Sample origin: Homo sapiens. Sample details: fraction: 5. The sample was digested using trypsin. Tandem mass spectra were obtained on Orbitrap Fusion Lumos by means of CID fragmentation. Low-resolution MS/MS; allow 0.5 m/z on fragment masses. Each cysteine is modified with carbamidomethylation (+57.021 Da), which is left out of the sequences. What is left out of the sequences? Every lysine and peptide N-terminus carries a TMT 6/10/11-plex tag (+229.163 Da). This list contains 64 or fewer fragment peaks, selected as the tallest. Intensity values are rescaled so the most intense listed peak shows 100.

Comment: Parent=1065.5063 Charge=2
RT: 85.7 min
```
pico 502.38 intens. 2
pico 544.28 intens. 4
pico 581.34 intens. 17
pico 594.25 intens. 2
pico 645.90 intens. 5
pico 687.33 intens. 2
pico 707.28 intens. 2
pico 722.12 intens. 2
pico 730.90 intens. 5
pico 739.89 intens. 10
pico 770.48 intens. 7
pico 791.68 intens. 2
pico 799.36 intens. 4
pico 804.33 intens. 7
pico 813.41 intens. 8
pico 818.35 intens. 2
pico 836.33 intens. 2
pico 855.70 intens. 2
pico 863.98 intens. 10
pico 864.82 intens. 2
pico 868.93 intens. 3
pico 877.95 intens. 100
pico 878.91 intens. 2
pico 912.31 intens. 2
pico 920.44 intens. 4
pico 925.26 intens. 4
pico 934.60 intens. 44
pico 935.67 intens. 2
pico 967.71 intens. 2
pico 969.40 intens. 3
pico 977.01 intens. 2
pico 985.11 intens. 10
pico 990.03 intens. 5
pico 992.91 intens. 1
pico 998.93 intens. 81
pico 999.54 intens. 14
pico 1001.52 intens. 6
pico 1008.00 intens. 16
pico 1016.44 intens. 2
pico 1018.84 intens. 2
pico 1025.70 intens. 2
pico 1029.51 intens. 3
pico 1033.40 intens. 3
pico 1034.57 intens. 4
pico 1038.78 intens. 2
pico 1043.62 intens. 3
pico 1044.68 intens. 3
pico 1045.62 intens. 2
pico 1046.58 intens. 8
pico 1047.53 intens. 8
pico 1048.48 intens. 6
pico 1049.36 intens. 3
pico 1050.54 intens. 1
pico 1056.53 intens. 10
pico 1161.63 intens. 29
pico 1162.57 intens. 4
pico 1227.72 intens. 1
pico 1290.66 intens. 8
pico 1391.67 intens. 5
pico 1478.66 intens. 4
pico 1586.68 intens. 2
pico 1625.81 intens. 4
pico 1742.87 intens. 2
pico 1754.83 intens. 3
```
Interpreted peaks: b3+ 544.28; b8++ 581.34; b11++ 739.89; b5+ 770.48; b12++ 813.41; b13++ 877.95; b14++ 934.60; y8+ 969.40; b15++ 998.93; b7-NH3+ 1029.51; b7+ 1046.58; parent-H2O++ 1056.53; b8+ 1161.63; b8+ isotope 1162.57; b9+ 1290.66; b10+ 1391.67; b11+ 1478.66; b12+ 1625.81; b13+ 1754.83
Putative peptide: SARPELYDETSFELED, probability 99%
Precursor mass error: -1.1 ppm
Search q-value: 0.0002
Organism: Homo sapiens
Measured neutral mass: 2128.998 Da
Order not fixed by the main ion series: S1-R3, P4-E5, L6-Y7